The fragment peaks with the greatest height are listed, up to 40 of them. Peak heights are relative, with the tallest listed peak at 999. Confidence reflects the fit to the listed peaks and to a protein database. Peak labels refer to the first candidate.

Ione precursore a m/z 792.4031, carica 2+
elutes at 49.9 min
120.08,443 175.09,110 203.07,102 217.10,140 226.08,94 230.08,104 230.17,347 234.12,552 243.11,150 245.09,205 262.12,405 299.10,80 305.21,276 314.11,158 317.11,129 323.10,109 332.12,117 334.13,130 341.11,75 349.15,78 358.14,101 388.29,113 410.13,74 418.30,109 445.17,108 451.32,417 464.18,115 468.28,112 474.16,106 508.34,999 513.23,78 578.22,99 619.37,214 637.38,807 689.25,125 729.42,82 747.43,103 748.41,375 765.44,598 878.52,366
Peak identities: imm(F) 120.08 | internal SD 203.07 | internal DN 230.08 | a2 234.12 | internal NQ 243.11 | b2-NH3 245.09 | b2 262.12 | internal SDN-H2O 299.10 | whole tag 305.21 | internal SDN 317.11 | b3-NH3 332.12 | b3 349.15 | internal DNQ 358.14 | internal SDNQ 445.17 | y1 451.32 | b4 464.18 | y2 508.34 | b5 578.22 | y3-H2O 619.37 | y3 637.38 | b6-NH3 689.25 | y4-H2O 747.43 | y4-NH3 748.41 | y4 765.44 | y5 878.52
Candidates:
1. NFSDNQLQEGK(tmtpro), probability 99%
Modifications: a TMTpro tag on K11 | Calculated mass: 1582.7912 Da | Intensity explained: 79% | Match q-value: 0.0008 | Protein's organism: Mus musculus | Neutral mass: 1582.792 Da | Order not shown by the fragments: N1-F2

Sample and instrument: The origin of the sample is Mus musculus. Conditions of this sample: material: chondrocytes; extract: total protein (unenriched); fraction: 11. The protein sample was treated with trypsin for digestion. The instrument in this experiment was Orbitrap Fusion Lumos.